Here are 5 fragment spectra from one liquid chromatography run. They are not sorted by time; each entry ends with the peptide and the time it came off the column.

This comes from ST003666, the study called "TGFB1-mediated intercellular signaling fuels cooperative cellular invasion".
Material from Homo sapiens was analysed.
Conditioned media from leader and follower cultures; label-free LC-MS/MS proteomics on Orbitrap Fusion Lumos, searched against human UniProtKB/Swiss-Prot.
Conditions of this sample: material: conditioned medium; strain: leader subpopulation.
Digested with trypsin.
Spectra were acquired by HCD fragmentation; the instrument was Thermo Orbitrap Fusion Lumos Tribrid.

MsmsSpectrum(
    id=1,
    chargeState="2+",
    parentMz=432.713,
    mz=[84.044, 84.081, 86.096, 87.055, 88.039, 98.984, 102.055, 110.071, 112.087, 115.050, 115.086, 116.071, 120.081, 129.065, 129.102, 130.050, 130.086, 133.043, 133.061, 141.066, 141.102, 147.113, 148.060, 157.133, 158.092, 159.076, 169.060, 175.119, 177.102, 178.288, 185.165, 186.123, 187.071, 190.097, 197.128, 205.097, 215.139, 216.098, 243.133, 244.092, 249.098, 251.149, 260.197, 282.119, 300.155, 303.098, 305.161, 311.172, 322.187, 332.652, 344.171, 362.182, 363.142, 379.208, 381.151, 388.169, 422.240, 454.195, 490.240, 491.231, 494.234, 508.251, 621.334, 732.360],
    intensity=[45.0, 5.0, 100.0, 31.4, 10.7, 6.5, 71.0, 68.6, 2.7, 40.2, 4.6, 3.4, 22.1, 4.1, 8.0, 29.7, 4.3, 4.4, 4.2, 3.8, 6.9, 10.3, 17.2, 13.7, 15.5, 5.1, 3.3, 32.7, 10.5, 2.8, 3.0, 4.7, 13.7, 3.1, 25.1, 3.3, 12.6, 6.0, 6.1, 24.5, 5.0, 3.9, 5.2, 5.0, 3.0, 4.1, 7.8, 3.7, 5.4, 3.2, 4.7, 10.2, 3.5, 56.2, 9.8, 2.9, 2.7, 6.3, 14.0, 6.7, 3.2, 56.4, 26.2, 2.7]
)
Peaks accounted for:
84.044 imm(E-H2O)
86.096 imm(L/I)
87.055 a2
102.055 imm(E)
112.087 imm(R-NH3)
115.050 b2
120.081 imm(F)
158.092 y1-NH3
159.076 GE-CO internal
169.060 GE-H2O internal
175.119 y1
177.102 GF-CO internal
187.071 GE internal
205.097 GF internal
215.139 EI-CO internal
216.098 a3
243.133 EI internal
244.092 b3
300.155 GEI internal
305.161 y2-NH3
311.172 y5^2
322.187 y2
362.182 y3-NH3
379.208 y3
490.240 y4-H2O
508.251 y4
621.334 y5
732.360 y6-H2O
Likeliest peptide: GGEIEGFR [confident, 99%]
Retention time: 10.1 min

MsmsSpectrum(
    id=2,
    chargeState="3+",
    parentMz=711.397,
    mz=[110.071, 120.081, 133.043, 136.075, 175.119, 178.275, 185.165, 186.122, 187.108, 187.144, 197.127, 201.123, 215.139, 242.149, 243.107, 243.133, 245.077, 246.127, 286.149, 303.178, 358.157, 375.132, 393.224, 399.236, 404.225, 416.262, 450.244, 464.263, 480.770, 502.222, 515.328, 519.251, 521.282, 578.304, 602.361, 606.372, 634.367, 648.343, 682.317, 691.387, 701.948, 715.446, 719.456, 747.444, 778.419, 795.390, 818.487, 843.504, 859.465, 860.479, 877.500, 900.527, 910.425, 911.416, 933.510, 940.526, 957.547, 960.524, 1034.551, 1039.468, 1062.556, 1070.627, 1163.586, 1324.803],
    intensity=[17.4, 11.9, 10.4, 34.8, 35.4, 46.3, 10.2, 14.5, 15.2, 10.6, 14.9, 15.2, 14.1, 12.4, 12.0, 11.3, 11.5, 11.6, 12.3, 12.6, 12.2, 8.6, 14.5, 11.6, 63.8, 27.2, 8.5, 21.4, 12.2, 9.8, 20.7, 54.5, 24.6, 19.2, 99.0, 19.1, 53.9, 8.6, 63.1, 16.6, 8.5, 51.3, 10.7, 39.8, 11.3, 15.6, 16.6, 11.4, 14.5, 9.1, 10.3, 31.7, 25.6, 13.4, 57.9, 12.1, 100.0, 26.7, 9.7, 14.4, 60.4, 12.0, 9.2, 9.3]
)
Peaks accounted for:
110.071 imm(H)
175.119 y1
187.108 SV internal
201.123 IS internal
215.139 EL-CO internal
242.149 QI internal
243.107 GGQ internal
243.133 EL internal
245.077 DE internal
286.149 y2-NH3
303.178 y2
393.224 b4
399.236 y3-NH3
416.262 y3
464.263 b5
515.328 y4
521.282 b6
602.361 y5
606.372 a7
634.367 b7
715.446 y6
719.456 a8
747.444 b8
818.487 b9
843.504 y7
900.527 y8
933.510 b10
940.526 y9-NH3
957.547 y9
1062.556 b11
1070.627 y10
Likeliest peptide: AAIHAGIIADELGGQISVLQR [confident, 99%]
Retention time: 46.2 min

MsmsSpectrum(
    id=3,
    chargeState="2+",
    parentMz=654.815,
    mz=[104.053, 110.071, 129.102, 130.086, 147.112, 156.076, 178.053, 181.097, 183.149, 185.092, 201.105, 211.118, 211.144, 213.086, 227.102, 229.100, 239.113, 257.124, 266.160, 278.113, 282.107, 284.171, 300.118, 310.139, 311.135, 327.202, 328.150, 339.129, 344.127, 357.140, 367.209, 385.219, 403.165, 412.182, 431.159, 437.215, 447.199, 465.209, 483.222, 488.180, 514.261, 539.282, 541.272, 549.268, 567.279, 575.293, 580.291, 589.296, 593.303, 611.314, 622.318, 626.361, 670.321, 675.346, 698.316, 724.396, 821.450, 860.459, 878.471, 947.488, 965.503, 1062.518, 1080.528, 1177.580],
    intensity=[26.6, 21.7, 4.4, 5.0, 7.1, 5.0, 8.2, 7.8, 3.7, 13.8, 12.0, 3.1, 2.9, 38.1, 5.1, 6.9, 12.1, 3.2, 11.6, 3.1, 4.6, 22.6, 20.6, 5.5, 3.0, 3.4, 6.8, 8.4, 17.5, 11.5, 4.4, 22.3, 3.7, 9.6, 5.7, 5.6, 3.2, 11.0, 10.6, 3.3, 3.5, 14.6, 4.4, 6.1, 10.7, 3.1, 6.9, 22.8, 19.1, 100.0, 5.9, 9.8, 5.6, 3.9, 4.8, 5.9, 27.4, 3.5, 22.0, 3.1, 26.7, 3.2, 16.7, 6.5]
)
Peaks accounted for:
104.053 imm(M)
110.071 imm(H)
129.102 y1-H2O
130.086 y1-NH3
147.112 y1
183.149 PL-CO internal
185.092 PD-CO internal
201.105 a2
211.118 TH-CO internal
211.144 PL internal
213.086 PD internal
227.102 PE internal
229.100 b2
239.113 TH internal
266.160 y2-H2O
282.107 PDS-H2O internal
284.171 y2
300.118 PDS internal
310.139 PET-H2O internal
328.150 PET internal
344.127 b3
357.140 PDSG internal
367.209 y3-H2O
385.219 y3
403.165 a4
431.159 b4
465.209 PETH internal
488.180 b5
514.261 y4
567.279 PDSGPL internal
580.291 y11-H2O^2
589.296 y11^2
593.303 y5-H2O
611.314 y5
670.321 a7
675.346 PLPETH internal
698.316 b7
724.396 y6
821.450 y7
860.459 y8-H2O
878.471 y8
947.488 y9-H2O
965.503 y9
1062.518 y10-H2O
1080.528 y10
1177.580 y11
Likeliest peptide: MPDSGPLPETHK [confident, 99%]
Retention time: 9.7 min

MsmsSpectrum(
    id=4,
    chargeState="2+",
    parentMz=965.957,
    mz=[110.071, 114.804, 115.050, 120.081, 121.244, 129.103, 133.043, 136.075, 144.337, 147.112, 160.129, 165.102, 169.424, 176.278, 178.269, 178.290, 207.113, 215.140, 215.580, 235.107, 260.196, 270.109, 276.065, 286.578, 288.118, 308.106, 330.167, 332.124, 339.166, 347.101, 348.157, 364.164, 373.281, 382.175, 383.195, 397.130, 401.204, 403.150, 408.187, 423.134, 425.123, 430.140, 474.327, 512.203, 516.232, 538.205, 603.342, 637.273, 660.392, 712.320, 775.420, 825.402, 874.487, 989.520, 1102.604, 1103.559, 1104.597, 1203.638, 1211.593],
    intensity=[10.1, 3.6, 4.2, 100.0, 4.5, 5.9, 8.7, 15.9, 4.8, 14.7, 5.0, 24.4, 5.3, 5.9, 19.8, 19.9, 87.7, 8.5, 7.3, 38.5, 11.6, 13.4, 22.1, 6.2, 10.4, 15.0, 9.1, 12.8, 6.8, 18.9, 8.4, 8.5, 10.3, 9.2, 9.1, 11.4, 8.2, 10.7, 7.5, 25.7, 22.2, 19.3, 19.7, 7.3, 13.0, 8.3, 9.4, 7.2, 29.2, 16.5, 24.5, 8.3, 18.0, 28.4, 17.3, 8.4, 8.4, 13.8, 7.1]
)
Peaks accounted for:
120.081 imm(F)
129.103 y1-H2O
133.043 imm(C(cam))
147.112 y1
207.113 a2
215.140 TL internal
235.107 b2
260.196 y2
270.109 DAT-H2O internal
276.065 C(cam)D internal
288.118 DAT internal
308.106 FC(cam) internal
330.167 TLD internal
347.101 C(cam)DA internal
364.164 b3-H2O
373.281 y3
382.175 b3
401.204 DATL internal
423.134 FC(cam)D internal
474.327 y4
660.392 y6
775.420 y7
874.487 y8
989.520 y9
1102.604 y10
1203.638 y11
Likeliest peptide: SFFC(cam)DATLDVDGETLIK [confident, 99%]
Retention time: 51.9 min

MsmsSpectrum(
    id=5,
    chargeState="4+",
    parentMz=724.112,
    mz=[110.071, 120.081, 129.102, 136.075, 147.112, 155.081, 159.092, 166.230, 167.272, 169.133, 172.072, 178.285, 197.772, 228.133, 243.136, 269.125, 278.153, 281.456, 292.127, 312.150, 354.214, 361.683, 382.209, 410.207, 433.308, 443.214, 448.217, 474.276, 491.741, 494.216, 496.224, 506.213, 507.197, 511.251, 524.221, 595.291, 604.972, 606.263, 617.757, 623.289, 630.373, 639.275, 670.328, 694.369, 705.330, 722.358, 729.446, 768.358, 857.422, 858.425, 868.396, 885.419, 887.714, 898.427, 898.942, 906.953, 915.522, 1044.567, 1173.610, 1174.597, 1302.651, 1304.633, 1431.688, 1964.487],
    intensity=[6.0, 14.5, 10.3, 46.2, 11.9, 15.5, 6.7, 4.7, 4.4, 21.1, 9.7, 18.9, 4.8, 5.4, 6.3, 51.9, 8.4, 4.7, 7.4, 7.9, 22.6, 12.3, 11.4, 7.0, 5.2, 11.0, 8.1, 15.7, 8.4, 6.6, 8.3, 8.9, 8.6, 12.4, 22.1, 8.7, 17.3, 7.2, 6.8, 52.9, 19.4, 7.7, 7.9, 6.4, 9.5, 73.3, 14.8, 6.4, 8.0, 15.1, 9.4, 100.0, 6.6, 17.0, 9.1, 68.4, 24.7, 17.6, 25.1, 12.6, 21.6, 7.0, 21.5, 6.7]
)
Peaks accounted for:
110.071 imm(H)
129.102 y1-H2O
136.075 imm(Y)
147.112 y1
155.081 PG internal
159.092 imm(W)
172.072 GN internal
228.133 NL internal
243.136 LE internal
269.125 PGN internal
278.153 y2
312.150 b6^2
361.683 b7^2
382.209 PGNL internal
443.214 b8^2
474.276 y4
491.741 b9^2
496.224 a5
506.213 b5-H2O
507.197 b5-NH3
511.251 PGNLE internal
524.221 b5
595.291 a6
604.972 y15^3
606.263 b6-NH3
623.289 b6
630.373 y5
705.330 b7-NH3
722.358 b7
729.446 y6
857.422 a8
858.425 y14^2
868.396 b8-NH3
885.419 b8
906.953 y15^2
915.522 y7
1044.567 y8
1173.610 y9
1302.651 y10
1431.688 y11
Likeliest peptide: NNASHVVYPVPGNLEEEEWVRPVMK [confident, 99%]
Retention time: 41.1 min